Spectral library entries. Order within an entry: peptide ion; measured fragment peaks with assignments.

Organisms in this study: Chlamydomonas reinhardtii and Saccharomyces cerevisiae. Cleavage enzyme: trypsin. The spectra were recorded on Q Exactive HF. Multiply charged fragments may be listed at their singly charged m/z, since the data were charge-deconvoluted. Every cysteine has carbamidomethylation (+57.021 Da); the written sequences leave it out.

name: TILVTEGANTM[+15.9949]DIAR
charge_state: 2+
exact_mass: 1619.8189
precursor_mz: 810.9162
mass_to_charge: [118.999, 119.053, 120.081, 121.033, 129.055, 129.103, 134.994, 135.048, 136.076, 147.113, 153.005, 160.043, 161.094, 173.130, 175.119, 176.021, 178.053, 185.165, 187.144, 201.124, 205.037, 210.025, 213.161, 215.139, 224.683, 231.098, 246.157, 283.204, 296.197, 301.188, 310.213, 314.207, 328.223, 359.240, 427.291, 468.254, 474.268, 485.280, 513.193, 572.342, 685.422, 689.370, 772.401, 776.407, 780.323, 836.393, 847.446, 851.375, 900.451, 907.430, 918.480, 947.437, 964.455, 966.448, 986.589, 1029.496, 1030.513, 1093.500, 1130.544, 1177.549, 1194.541, 1229.614, 1293.608, 1342.699]
h: [7, 9, 7, 7, 9, 11, 22, 7, 11, 9, 6, 8, 4, 9, 25, 9, 42, 20, 72, 10, 9, 55, 12, 100, 13, 6, 10, 7, 8, 6, 4, 8, 80, 14, 6, 4, 7, 21, 12, 7, 13, 9, 8, 12, 7, 19, 9, 8, 46, 6, 6, 4, 54, 5, 44, 13, 7, 27, 78, 5, 85, 20, 18, 4]
ion: [null, null, null, null, null, null, null, null, null, null, null, null, null, "int VT-CO", "y1+", null, null, "int LV-CO", "a2+", "int VT", null, null, "int LV", "b2+", null, "int TE", "y2+", null, "int LVT-H2O", null, "b3-H2O+", "int LVT", "b3+", "y3+", "b4+", null, "y4+", null, null, null, null, null, null, null, null, "y7+", null, null, "y9-CH4SO+", "y8+", null, null, "y9+", null, null, "y10-CH4SO+", null, "y10+", "b11-NH3+", null, "y11+", "y12-CH4SO+", "y12+", "y13-CH4SO+"]
Confidence: 99%

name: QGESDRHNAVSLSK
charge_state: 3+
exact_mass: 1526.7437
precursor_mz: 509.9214
mass_to_charge: [110.071, 122.081, 129.066, 129.102, 130.087, 136.062, 136.076, 143.118, 147.077, 147.113, 158.092, 169.061, 171.113, 172.072, 173.129, 175.119, 178.052, 186.125, 210.025, 214.119, 216.099, 216.133, 218.151, 224.641, 234.145, 250.119, 285.157, 292.130, 301.186, 434.260, 440.190, 468.268, 489.212, 492.232, 505.239, 506.290, 533.329, 538.749, 539.244, 569.316, 573.261, 576.343, 582.261, 592.266, 604.367, 634.287, 673.315, 735.331, 748.383, 765.326, 776.465, 785.377, 793.326, 832.357, 847.453, 849.376, 907.365, 978.403, 1001.521, 1146.494, 1164.505, 1213.624, 1399.691, 1509.730]
h: [14, 23, 19, 82, 49, 11, 20, 100, 14, 56, 8, 9, 37, 15, 9, 31, 19, 10, 19, 7, 8, 19, 8, 15, 47, 7, 9, 7, 24, 19, 9, 11, 11, 7, 9, 8, 8, 8, 13, 17, 19, 16, 9, 11, 7, 16, 7, 15, 7, 23, 12, 17, 14, 7, 21, 37, 43, 50, 28, 57, 23, 12, 18, 57]
ion: ["immonium H", null, null, "y1-H2O+", "y1-NH3+", null, null, null, null, "y1+", "a2+", "b2-NH3+", null, null, null, null, null, null, null, null, null, "y2-H2O+", null, null, "y2+", null, "int NAV", null, null, "y4+", null, null, "b9-H2O++", null, null, "y9++", "y5+", "b10-H2O++", "b10-NH3++", null, null, null, "b11-H2O++", null, "y6+", null, null, null, null, null, null, null, "b7-NH3+", null, null, null, "b8-NH3+", "b9-NH3+", null, null, "b11-NH3+", "y11+", "y13+", null]
Confidence: 99%

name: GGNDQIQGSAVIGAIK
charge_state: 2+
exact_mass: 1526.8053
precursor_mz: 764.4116
mass_to_charge: [110.072, 117.103, 118.999, 120.081, 129.102, 130.087, 134.994, 135.047, 136.076, 147.113, 150.989, 153.005, 173.129, 175.120, 176.021, 178.053, 183.114, 185.166, 187.109, 197.130, 201.124, 203.021, 205.036, 210.026, 211.109, 213.161, 214.156, 225.414, 228.135, 229.094, 242.151, 244.095, 260.197, 263.103, 344.118, 361.148, 373.282, 388.256, 392.145, 426.198, 438.127, 455.153, 472.179, 485.282, 501.343, 505.229, 523.218, 540.246, 550.218, 556.310, 649.389, 721.395, 746.394, 747.374, 758.478, 776.409, 815.499, 847.448, 918.484, 925.542, 926.532, 943.559, 1056.648, 1145.607]
h: [8, 7, 12, 21, 32, 12, 34, 8, 19, 31, 9, 10, 14, 28, 8, 45, 7, 10, 7, 9, 15, 9, 7, 67, 9, 7, 9, 8, 22, 7, 10, 11, 41, 25, 22, 7, 13, 41, 100, 8, 10, 25, 8, 30, 22, 39, 8, 13, 9, 7, 8, 12, 8, 18, 7, 25, 62, 13, 11, 7, 35, 56, 28, 8]
ion: [null, null, null, null, "y1-H2O+", "y1-NH3+", null, null, null, "y1+", null, null, null, null, null, null, null, null, null, null, null, null, null, null, null, null, null, null, null, "b3+", "int IGA", null, "y2+", null, "b4+", null, null, "y4+", null, null, null, "b5-NH3+", "b5+", null, "y5+", null, null, null, null, null, null, null, null, null, "y8+", null, "y9+", null, null, "y10-H2O+", "y10-NH3+", "y10+", "y11+", null]
Confidence: 99%

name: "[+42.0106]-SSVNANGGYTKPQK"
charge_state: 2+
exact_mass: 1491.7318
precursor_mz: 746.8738
mass_to_charge: [103.039, 129.102, 130.086, 136.062, 136.076, 147.113, 158.093, 159.113, 175.119, 178.054, 181.062, 185.129, 186.088, 187.108, 198.125, 199.072, 210.026, 214.119, 217.083, 226.119, 229.093, 230.150, 240.134, 252.135, 258.146, 270.145, 280.130, 288.156, 298.140, 301.150, 316.150, 337.190, 354.214, 372.224, 379.159, 394.172, 412.178, 430.191, 444.222, 448.246, 500.319, 501.230, 547.212, 601.362, 633.332, 672.299, 683.422, 701.417, 716.319, 730.342, 799.854, 821.449, 861.461, 878.473, 917.470, 975.484, 992.516, 1043.583, 1063.549, 1089.591, 1160.571, 1177.595, 1261.649, 1534.679]
h: [8, 43, 9, 6, 10, 16, 9, 15, 17, 8, 5, 5, 11, 9, 4, 30, 9, 10, 9, 24, 6, 14, 5, 7, 7, 25, 8, 21, 54, 14, 34, 5, 4, 100, 4, 6, 7, 22, 6, 7, 13, 31, 4, 11, 6, 4, 35, 4, 4, 7, 5, 17, 4, 48, 4, 8, 46, 31, 24, 20, 23, 62, 4, 15]
ion: [null, "y1-H2O+", "y1-NH3+", null, "immonium Y", "y1+", "int NA-CO", "int SV-CO", null, null, null, null, "int NA", "int SV", "int PQ-CO", "b2-H2O+", null, "int VN", "b2+", "int PQ", "int NGG", "int TK", null, null, "y2-NH3+", null, null, "a3+", "b3-H2O+", "int SVN", "b3+", null, "y3-H2O+", "y3+", "int GGYT", null, null, "b4+", null, null, "y4+", "b5+", null, "y5+", null, "b7+", null, null, null, null, null, "y7+", null, "y8+", null, "y9-NH3+", "y9+", null, "y10+", null, "y11-NH3+", "y11+", null, null]
Confidence: 99%